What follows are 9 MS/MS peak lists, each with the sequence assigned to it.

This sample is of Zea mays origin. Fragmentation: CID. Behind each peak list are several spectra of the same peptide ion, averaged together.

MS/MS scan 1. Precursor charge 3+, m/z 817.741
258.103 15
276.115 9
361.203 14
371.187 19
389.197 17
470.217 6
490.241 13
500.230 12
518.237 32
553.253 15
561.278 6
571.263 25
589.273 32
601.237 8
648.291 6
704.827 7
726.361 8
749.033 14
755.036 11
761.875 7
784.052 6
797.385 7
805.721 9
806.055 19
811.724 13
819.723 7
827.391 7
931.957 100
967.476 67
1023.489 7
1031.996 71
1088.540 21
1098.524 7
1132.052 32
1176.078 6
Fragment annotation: b3-18 258.103, b3 276.115, a4 361.203, b4-18 371.187, b4 389.197, a5 490.241, b5-18 500.230, b5 518.237, a6 561.278, b6-18 571.263, b6 589.273, y4 601.237, y11^2+ 648.291, y12^2+ 704.827, y20^3+ 755.036, y21^3+ 784.052, precursor-18^3+ 811.724, y16^2+ 931.957, y17^2+ 967.476, y18-17^2+ 1023.489, y18^2+ 1031.996, y19^2+ 1088.540, y20^2+ 1132.052
Best candidate: TSSLEAPIMLLTGHQSAIYC(cam)MK (prob. 0.90)
PTMs: carbamidomethylation on C20 | Elemental formula: C106H175N27O33S3

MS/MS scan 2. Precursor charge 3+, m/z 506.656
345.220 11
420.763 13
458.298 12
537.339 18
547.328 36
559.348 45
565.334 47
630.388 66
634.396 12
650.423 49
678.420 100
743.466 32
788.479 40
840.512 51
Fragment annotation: y3 345.220, y8^2+ 420.763, y4 458.298, a5 537.339, b5-18 547.328, y5 559.348, b5 565.334, y6 630.388, a6 650.423, b6 678.420, y7 743.466, y8 840.512
Best candidate: RLPPTLPLATLIGR (prob. 0.99)
PTMs: none | Elemental formula: C70H124N20O17

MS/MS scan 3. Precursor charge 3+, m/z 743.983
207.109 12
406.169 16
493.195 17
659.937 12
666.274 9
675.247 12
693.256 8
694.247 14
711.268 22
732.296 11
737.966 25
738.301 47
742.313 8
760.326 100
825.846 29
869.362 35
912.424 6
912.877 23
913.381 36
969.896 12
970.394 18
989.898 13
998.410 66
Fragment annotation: a2 207.109, b4 406.169, b5 493.195, b7-18 693.256, b7-17 694.247, b7 711.268, precursor-18^3+ 737.966, precursor-17^3+ 738.301, y6 742.313, y14^2+ 760.326, y15^2+ 825.846, y16^2+ 869.362, y8 912.424, y17^2+ 912.877, y17^2+ isotope 913.381, y18^2+ 969.896, y18^2+ isotope 970.394, y19-17^2+ 989.898, y19^2+ 998.410
Best candidate: SFGNSSMPGNDSHGIDESYTK (prob. 0.90)
PTMs: none | Elemental formula: C92H136N26O37S

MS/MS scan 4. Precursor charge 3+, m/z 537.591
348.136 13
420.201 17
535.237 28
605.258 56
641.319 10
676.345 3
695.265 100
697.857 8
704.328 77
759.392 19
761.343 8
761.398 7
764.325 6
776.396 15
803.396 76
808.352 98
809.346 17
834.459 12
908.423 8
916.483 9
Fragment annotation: y6^2+ 348.136, y5 535.237, b5 605.258, y6 695.265, b6 704.328, b7 803.396, y7 808.352, y7 isotope 809.346, b8 916.483
Best candidate: REGFDVVLC(cam)DTSGR (prob. 0.90)
PTMs: carbamidomethylation on C9 | Elemental formula: C66H107N21O24S

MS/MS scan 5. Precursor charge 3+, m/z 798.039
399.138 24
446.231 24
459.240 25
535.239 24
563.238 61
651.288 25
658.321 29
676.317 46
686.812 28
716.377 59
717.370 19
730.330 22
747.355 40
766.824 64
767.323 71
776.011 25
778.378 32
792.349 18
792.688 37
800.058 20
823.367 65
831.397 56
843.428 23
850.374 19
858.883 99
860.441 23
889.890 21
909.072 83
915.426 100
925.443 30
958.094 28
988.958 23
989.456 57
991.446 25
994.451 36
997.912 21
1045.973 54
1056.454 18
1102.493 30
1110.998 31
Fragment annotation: b4-17 399.138, internal NFLA 446.231, y3 459.240, a5 535.239, b5 563.238, y11^2+ 651.288, b6-18 658.321, b6 676.317, y12^2+ 686.812, y6 716.377, y6 isotope 717.370, b7-17 730.330, b7 747.355, y13^2+ 766.824, y13^2+ isotope 767.323, precursor-17^3+ 792.349, precursor-17^3+ isotope 792.688, y14^2+ 823.367, y7 831.397, b8-17 843.428, y15-17^2+ 850.374, y15^2+ 858.883, b8 860.441, y16^2+ 915.426, y17^2+ 988.958, y8 994.451, y18^2+ 1045.973
Best candidate: TAENFLALC(cam)ASGYYDGTVFHR (prob. 0.99)
PTMs: carbamidomethylation on C9 | Elemental formula: C107H154N28O33S

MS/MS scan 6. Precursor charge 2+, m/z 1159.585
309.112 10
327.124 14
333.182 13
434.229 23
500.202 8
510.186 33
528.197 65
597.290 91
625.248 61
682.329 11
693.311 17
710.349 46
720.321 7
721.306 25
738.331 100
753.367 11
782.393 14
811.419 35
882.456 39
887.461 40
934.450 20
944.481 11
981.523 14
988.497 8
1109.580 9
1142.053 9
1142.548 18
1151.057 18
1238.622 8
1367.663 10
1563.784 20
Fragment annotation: b3-17 327.124, y3 333.182, y4 434.229, b5-17 528.197, y5 597.290, b6-17 625.248, internal PVEEQV 682.329, b7-17 738.331, y14^2+ 782.393, y7 811.419, y8 882.456, y16^2+ 887.461, b9-17 934.450, y17^2+ 944.481, y9 981.523, y10 1109.580, precursor-17^2+ 1151.057, y11 1238.622, y12 1367.663, y14 1563.784
Best candidate: QSQSNPLPVEEQVATIYTGTR (prob. 0.99)
PTMs: none | Elemental formula: C99H160N28O36

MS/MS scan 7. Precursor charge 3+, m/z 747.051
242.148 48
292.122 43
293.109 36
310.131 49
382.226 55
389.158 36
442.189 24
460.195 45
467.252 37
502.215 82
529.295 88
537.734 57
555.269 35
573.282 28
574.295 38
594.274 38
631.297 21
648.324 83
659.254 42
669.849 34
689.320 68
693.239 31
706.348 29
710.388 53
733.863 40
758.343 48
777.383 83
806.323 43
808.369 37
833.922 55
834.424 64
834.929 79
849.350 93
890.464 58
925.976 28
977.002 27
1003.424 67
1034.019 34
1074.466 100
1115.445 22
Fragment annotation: b4 389.158, b5-18 442.189, b5 460.195, b6-18 555.269, b6 573.282, y6 710.388, y12^2+ 733.863, y13^2+ 777.383, y15^2+ 890.464, y16^2+ 925.976, y18^2+ 1034.019
Best candidate: TADTALLSEAFVFYHAVLDR (prob. 0.90)
PTMs: none | Elemental formula: C103H155N25O31

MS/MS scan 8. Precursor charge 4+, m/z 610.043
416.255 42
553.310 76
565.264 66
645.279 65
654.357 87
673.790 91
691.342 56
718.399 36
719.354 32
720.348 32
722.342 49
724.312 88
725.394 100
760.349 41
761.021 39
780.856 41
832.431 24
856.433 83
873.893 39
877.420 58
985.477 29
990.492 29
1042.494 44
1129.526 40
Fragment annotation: y3 416.255, y4 553.310, y10^2+ 565.264, y11^2+ 645.279, y5 654.357, y12^2+ 673.790, b7 691.342, internal PAHLWL 718.399, y19^3+ 722.342, y13^2+ 724.312, y6 725.394, y20^3+ 760.349, y14^2+ 780.856, y7 856.433, y15^2+ 873.893, b8 877.420, y8 985.477, b9 990.492, y9 1042.494, y10 1129.526
Best candidate: SANPAHLWLTGC(cam)SGEMATHLQR (prob. 0.99)
PTMs: carbamidomethylation on C12 | Elemental formula: C103H161N33O32S2

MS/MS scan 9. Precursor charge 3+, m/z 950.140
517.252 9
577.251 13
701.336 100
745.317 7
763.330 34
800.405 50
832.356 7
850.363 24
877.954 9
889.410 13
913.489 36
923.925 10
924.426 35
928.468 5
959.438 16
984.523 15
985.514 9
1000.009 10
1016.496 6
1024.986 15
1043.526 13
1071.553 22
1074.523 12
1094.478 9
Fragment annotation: y5 517.252, b5 577.251, y7 701.336, b6-18 745.317, b6 763.330, y8 800.405, b7-18 832.356, b7 850.363, y18^2+ 877.954, y9 913.489, y10 984.523, y10 isotope 985.514, y20^2+ 1000.009, y21^2+ 1043.526, y11 1071.553, b9 1094.478
Best candidate: SVDFQWSPFPTEISGVSAIVPSPSGEK (prob. 0.90)
PTMs: none | Elemental formula: C130H194N30O42